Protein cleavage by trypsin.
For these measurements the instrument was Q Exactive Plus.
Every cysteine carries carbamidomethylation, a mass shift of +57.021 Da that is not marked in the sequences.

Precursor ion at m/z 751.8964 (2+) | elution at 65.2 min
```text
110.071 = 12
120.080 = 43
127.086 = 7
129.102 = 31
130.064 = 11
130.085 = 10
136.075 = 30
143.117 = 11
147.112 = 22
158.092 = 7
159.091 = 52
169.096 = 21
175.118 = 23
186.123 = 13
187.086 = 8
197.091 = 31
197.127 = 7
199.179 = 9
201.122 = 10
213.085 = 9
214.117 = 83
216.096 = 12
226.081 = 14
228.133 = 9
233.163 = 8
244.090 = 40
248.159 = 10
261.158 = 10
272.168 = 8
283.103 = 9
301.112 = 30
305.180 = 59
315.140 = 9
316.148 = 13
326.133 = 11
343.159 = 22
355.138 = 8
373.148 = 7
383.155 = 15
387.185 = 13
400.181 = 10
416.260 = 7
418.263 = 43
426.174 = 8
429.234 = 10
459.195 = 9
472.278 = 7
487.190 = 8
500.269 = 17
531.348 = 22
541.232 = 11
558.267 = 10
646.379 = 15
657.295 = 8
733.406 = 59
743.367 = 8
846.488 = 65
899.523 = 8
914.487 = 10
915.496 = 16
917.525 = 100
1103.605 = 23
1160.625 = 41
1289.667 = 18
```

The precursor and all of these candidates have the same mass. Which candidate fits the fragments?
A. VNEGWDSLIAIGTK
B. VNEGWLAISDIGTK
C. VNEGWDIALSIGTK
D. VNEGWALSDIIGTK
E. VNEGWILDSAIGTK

D; VNEGWALSDIIGTK. For the b and y ions, the match counts are 11 for A, 12 for B, 11 for C, 16 for D and 11 for E.

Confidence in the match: almost certain, 99%
Interpreted peaks:
- 917.53: y(9)
- 214.12: b(2)
- 846.49: y(8)
- 305.18: y(3)
- 733.41: y(7)
- 159.09: imm W
- 418.26: y(4)
- 1160.63: y(11)
- 244.09: internal NE
- 129.10: y(1)-H2O
- 197.09: b(2)-NH3
- 301.11: internal NEG
- 1103.61: y(10)
- 531.35: y(5)
- 147.11: y(1)
- 343.16: b(3)
- 1289.67: y(12)
- 383.16: b(4)-NH3
- 646.38: y(6)
- 226.08: internal NE-H2O
- 316.15: internal LSD
- 186.12: a(2)
- 387.19: internal ALSD
- 216.10: internal NE-CO
- 326.13: b(3)-NH3
- 400.18: b(4)
- 201.12: internal LS
- 248.16: y(2)
- 130.09: y(1)-NH3
- 429.23: internal LSDI
- 283.10: internal NEG-H2O
- 355.14: internal EGW-H2O
- 657.30: b(6)
- 899.52: y(9)-H2O
- 487.19: internal NEGW
- 373.15: internal EGW